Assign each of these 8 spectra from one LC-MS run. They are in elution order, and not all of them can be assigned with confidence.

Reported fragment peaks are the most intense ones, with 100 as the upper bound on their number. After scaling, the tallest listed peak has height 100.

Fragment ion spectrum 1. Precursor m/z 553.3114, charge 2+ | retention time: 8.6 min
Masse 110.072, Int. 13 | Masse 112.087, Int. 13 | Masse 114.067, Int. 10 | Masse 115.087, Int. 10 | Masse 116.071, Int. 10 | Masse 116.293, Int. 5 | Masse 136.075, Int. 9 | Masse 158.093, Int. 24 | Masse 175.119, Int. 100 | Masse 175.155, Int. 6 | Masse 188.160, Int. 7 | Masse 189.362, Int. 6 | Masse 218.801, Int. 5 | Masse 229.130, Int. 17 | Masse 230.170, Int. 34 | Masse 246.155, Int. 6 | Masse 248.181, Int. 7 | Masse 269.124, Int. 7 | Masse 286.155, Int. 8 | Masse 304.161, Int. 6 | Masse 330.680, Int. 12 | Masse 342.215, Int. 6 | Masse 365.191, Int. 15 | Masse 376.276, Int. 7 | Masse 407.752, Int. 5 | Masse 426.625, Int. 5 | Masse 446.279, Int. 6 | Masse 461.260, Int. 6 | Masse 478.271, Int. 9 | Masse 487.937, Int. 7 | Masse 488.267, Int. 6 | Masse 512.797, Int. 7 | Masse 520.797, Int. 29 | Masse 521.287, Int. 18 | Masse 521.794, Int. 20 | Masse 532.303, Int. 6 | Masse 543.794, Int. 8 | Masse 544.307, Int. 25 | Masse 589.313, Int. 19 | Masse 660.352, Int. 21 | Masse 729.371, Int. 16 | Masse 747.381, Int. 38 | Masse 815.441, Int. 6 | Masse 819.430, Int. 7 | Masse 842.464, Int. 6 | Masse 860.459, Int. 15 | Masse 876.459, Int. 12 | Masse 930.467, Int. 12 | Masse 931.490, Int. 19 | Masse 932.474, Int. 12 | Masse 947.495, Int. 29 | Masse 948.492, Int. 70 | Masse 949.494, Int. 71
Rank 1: (tmt)-GSSQASLAR
Confidence: good
Modified residues: a TMT 6/10/11-plex tag on the N-terminus
Cleavages seen: 7 of 8
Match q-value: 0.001
Protein match: Proline rich coiled-coil 2B (PRRC2B, A0A8V1AFE0)
Precursor neutral mass: 1104.608 Da
Stretches of unproven order: none
Assignments: immonium R-17 at 112.09 | y1-17 at 158.09 | y1 at 175.12 | y2-17 at 229.13 | intact tag at 230.17 | y2 at 246.16 | y3-17 at 342.22 | y4 at 446.28 | b3 at 461.26 | prec-18^2 at 544.31 | b4 at 589.31 | b5 at 660.35 | b6-18 at 729.37 | b6 at 747.38 | y8 at 819.43 | b7-18 at 842.46 | b7 at 860.46 | b8 at 931.49

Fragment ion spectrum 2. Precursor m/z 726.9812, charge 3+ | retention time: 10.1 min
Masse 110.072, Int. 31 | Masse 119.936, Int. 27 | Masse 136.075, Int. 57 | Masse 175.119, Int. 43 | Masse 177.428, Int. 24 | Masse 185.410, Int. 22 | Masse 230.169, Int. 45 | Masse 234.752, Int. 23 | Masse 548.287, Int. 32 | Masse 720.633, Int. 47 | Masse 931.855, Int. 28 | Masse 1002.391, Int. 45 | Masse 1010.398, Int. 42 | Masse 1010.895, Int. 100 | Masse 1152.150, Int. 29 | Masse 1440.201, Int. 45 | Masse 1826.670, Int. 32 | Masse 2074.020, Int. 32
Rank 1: not identified
Precursor neutral mass: 2177.922 Da

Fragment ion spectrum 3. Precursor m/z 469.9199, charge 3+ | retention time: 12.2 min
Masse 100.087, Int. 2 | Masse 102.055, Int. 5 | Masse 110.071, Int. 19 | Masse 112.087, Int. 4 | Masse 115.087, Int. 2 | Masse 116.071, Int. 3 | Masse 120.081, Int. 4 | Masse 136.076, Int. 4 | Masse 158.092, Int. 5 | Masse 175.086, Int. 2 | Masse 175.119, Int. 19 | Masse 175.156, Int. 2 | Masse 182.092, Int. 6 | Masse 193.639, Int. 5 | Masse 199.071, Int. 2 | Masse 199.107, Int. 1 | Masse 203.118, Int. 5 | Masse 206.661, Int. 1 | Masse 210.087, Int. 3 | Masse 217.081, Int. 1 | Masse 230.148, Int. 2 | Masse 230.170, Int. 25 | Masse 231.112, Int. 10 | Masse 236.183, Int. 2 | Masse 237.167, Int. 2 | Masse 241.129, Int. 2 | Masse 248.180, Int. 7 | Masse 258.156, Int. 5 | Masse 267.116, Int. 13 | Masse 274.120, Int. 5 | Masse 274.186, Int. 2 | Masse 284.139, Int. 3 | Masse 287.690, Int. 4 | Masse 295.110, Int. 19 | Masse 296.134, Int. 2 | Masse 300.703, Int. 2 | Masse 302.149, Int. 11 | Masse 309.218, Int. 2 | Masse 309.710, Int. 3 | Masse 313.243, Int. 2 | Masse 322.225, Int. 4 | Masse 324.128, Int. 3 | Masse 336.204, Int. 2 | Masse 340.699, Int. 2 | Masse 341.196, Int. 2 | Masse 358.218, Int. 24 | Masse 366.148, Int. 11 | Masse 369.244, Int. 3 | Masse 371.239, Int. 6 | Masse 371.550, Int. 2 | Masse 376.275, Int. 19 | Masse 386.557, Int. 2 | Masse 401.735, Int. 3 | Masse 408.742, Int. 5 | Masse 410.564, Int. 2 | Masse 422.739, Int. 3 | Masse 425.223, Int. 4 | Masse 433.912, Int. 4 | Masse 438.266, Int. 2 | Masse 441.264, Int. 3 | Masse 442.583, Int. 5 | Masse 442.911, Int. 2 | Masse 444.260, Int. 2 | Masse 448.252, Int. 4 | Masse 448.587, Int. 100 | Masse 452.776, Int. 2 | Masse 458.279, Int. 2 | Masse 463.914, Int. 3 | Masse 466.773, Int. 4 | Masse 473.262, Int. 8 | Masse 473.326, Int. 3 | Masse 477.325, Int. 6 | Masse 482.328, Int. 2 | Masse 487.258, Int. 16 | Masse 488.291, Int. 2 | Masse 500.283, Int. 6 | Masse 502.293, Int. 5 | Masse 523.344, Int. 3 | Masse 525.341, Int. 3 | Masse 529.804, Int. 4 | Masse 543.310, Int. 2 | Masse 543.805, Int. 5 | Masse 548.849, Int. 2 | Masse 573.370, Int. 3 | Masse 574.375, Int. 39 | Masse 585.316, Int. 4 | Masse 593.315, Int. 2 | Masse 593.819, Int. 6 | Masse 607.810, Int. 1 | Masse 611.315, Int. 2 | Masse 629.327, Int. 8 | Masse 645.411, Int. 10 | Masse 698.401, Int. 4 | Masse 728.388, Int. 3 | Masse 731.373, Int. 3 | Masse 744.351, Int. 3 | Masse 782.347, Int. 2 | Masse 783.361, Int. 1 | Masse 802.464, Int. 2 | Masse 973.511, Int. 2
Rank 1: (tmt)-RLTDEELM(ox)R
Confidence: fair
Precursor neutral mass: 1406.738 Da
Assignments: immonium E at 102.06 | immonium R-17 at 112.09 | y1-17 at 158.09 | y1 at 175.12 | b1^2 at 193.64 | intact tag at 230.17 | y2-64 at 258.16 | b3^2 at 300.70 | b4^2 at 358.22 | y3-64 at 371.24 | b5^2 at 422.74 | prec-64^3 at 448.59 | prec-18^3 at 463.91 | b2-17 at 482.33 | b6^2 at 487.26 | y4-64 at 500.28 | b7^2 at 543.81 | y5-64 at 629.33 | b4-17 at 698.40 | y6-64 at 744.35 | b6 at 973.51

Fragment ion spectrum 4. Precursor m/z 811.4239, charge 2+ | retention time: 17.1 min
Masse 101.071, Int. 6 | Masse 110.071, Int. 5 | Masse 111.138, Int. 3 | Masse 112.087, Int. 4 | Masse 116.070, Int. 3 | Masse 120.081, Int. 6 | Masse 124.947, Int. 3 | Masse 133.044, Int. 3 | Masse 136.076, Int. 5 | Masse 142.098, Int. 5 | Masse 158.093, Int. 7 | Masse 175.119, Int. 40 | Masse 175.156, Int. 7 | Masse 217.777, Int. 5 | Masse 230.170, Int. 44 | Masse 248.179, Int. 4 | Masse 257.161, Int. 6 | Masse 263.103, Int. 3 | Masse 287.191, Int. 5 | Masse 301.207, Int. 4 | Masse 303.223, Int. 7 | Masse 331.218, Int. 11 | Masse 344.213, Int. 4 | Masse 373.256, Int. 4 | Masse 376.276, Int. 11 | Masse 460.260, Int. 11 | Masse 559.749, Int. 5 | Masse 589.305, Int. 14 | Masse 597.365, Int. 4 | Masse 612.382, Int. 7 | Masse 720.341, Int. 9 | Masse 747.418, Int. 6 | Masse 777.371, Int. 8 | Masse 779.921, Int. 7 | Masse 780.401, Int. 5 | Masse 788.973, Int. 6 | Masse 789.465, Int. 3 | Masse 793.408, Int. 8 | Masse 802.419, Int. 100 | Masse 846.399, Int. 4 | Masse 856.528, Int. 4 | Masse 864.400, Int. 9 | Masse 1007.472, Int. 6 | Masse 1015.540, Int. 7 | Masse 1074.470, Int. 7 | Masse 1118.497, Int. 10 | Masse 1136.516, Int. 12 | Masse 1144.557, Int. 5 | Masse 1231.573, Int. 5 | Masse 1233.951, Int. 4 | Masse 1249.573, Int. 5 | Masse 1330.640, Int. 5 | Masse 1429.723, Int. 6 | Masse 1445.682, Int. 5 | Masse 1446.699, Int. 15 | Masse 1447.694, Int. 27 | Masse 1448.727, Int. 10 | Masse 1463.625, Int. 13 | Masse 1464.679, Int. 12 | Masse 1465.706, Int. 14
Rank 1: (tmt)-TEEM(ox)GSQQLVVR
Confidence: fair
Precursor neutral mass: 1620.833 Da
Assignments: immonium Q at 101.07 | immonium R-17 at 112.09 | y1-17 at 158.09 | y1 at 175.12 | intact tag at 230.17 | y2-17 at 257.16 | a1 at 303.22 | b1 at 331.22 | y3 at 373.26 | b2 at 460.26 | b3 at 589.31 | prec-18^2 at 802.42 | y9-18 at 1015.54 | b8-18 at 1118.50 | b8 at 1136.52 | b9-18 at 1231.57 | b10-18 at 1330.64 | b11-18 at 1429.72

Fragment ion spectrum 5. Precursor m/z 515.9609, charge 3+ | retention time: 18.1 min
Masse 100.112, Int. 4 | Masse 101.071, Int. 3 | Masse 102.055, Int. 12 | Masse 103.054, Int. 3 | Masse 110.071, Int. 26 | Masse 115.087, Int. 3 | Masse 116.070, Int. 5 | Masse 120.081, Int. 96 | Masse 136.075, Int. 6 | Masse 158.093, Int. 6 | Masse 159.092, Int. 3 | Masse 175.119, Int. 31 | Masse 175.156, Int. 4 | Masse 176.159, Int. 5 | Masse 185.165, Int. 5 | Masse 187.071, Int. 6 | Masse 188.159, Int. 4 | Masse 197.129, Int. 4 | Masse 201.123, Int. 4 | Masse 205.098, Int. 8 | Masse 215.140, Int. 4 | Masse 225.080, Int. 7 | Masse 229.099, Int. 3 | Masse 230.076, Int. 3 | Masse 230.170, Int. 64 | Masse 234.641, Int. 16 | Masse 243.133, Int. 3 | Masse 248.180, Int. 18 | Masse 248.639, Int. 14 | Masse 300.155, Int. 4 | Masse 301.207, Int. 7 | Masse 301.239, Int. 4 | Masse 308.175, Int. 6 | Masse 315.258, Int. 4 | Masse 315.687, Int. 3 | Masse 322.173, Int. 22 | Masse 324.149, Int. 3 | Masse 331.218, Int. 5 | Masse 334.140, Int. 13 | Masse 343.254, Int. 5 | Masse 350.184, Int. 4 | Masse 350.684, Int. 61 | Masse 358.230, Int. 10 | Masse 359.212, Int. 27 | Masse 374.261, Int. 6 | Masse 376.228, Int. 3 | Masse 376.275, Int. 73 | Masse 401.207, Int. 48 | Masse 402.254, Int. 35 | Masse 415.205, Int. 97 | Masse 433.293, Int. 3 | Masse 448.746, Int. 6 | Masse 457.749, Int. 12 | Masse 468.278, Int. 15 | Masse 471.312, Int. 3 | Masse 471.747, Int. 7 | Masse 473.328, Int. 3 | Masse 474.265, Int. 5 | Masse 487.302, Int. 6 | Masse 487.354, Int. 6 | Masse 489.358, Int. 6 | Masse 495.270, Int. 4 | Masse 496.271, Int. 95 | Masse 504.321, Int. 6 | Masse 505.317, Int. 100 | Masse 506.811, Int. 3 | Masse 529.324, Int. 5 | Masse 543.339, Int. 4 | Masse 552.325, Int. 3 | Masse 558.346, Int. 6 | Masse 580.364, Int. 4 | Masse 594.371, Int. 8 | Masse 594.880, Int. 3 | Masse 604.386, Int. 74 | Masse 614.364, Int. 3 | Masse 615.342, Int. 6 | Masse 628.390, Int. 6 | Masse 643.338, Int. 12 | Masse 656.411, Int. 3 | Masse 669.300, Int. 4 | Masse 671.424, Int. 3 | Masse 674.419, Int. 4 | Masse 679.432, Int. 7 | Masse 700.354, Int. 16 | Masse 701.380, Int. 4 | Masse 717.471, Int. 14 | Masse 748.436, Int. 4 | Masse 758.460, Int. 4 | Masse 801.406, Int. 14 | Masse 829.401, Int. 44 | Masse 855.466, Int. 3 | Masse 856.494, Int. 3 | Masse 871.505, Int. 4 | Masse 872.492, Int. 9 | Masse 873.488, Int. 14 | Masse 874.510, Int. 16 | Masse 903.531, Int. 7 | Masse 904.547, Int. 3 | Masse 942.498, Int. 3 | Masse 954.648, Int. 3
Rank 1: no confident match
Precursor neutral mass: 1544.861 Da

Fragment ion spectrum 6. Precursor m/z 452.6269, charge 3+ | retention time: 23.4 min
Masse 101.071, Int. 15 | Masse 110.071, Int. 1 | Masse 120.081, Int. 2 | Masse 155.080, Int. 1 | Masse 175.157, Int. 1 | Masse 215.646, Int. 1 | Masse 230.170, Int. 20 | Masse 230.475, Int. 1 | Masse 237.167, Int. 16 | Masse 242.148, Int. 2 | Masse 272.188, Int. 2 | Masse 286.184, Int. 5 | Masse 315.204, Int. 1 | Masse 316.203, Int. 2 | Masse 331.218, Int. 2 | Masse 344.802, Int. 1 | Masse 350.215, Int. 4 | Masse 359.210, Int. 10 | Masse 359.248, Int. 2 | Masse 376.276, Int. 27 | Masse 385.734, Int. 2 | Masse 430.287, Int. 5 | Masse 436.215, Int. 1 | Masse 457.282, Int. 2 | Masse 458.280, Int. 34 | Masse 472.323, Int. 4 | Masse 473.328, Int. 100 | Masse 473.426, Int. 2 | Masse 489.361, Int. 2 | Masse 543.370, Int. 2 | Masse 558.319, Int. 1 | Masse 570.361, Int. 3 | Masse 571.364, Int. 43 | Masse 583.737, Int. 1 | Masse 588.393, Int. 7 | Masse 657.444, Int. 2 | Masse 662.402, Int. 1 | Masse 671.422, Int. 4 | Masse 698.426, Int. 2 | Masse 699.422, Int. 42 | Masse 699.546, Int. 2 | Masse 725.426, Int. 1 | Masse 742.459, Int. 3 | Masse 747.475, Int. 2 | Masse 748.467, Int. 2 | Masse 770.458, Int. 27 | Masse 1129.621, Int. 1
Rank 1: (tmt)-LDALQLPK(tmt)
Confidence: speculative
Next best: (tmt)-LDLAQLPK(tmt) (speculative)
Two adjacent residues could be the other way round.
Precursor neutral mass: 1354.859 Da
Assignments (best match): immonium Q at 101.07 | intact tag at 230.17 | y2^2 at 237.17 | internal LQ at 242.15 | y1-17 at 359.25 | y1 at 376.28 | a2 at 430.29 | b2 at 458.28 | y2 at 473.33 | b5 at 770.46

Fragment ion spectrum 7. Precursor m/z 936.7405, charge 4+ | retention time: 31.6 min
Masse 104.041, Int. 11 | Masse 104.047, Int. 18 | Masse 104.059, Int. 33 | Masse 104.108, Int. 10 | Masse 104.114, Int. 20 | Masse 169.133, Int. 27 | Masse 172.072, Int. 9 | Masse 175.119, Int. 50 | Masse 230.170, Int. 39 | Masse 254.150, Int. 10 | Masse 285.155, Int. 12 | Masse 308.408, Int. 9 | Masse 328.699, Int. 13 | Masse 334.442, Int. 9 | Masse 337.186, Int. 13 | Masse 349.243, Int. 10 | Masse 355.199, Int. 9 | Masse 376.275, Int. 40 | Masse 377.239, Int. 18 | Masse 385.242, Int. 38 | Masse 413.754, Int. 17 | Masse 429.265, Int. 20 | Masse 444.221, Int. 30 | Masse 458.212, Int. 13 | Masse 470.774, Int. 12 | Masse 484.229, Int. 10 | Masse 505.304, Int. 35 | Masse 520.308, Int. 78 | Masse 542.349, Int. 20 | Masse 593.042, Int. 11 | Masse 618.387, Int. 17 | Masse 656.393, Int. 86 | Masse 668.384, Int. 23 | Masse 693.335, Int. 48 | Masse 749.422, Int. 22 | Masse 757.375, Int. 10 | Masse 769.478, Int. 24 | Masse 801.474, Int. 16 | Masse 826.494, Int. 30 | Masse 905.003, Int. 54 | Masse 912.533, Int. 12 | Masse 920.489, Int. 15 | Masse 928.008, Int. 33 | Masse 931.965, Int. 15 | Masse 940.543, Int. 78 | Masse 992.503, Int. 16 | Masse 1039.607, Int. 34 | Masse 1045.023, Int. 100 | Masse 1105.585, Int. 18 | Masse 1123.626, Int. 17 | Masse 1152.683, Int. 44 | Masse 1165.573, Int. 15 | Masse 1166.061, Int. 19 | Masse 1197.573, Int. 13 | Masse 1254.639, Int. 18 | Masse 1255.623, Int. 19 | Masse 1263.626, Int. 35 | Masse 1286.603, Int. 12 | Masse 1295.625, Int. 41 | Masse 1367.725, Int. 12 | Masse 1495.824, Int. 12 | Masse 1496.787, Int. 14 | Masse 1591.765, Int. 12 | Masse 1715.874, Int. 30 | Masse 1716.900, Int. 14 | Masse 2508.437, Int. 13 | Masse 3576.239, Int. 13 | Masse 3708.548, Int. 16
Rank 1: unidentified
Precursor neutral mass: 3742.933 Da

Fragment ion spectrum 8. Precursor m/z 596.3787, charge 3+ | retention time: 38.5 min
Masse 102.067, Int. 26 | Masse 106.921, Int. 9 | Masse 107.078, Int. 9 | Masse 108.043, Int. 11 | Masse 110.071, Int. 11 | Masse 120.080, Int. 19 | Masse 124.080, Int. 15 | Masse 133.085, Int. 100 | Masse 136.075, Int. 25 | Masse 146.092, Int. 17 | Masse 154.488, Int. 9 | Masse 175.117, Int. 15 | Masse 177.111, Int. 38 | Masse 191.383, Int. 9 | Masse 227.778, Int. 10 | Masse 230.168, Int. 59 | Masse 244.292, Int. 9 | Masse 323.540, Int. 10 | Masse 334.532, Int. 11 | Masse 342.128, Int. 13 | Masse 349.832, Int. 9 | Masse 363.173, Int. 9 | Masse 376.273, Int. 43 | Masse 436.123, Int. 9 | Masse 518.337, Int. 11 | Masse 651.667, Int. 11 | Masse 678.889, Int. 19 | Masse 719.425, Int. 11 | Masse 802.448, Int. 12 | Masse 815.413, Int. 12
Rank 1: no reliable match
Precursor neutral mass: 1786.114 Da

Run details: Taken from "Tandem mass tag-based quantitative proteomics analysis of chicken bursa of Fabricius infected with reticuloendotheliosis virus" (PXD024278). Material from Gallus gallus was analysed. Experimental condition: strain: specific-pathogen-free chicken; material: bursa of Fabricius; fraction: 5. The digestion used trypsin. Instrument: Q Exactive Plus (fragmentation by HCD).